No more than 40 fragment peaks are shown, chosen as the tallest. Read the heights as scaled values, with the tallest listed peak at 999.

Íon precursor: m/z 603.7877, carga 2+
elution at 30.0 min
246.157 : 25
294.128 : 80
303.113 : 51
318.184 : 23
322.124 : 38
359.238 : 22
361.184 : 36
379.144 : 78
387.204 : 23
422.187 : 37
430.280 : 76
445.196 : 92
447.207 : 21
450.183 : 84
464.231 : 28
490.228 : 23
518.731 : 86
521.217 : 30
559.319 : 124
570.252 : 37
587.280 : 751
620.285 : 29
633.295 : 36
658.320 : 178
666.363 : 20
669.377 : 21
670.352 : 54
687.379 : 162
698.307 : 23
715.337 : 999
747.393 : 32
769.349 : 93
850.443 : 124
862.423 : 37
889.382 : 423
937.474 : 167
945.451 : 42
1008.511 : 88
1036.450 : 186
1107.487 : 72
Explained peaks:
- 361.184: y3 +EGR
- 490.228: y4 +E
- 587.280: y5 +P
- 658.320: y6 +A
- 715.337: y7 +G
- 889.382: y8 +C[Propionamide]
- 445.196: y8++
- 1036.450: y9 +F
- 518.731: y9++
- 1107.487: y10 +A
- 318.184: b3 +VAF
- 620.285: b6 +C[Propionamide]GA
- 570.252: y5-NH3
- 698.307: y7-NH3
- 294.128: int(FC[Propionamide]-CO)
- 303.113: int(C[Propionamide]GA)
- 322.124: int(FC[Propionamide])
- 379.144: int(FC[Propionamide]G)
- 450.183: int(AFC[Propionamide]G)
Candidates, best first:
1. VAFC[Propionamide]GAPEEGR - very high, 99%
PTMs: propionamide on C4 | Chemical formula: C51H79N15O17S | Calculated mass: 1205.5499 Da | Error: +9.1 ppm | Matched intensity: 72% | Backbone bonds with an ion: 8 of 10 | Protein's organism: Homo sapiens | Observed mass: 1205.561 Da | Residues whose order the peaks leave open: E9-R11

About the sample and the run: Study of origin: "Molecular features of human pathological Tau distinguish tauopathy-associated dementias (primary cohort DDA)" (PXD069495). The biological material was derived from Homo sapiens. Sample conditions: material: cerebral cortex; clinical group: Alzheimer disease; extract: sarkosyl-insoluble fraction. Protease: trypsin. Measured on timsTOF Pro.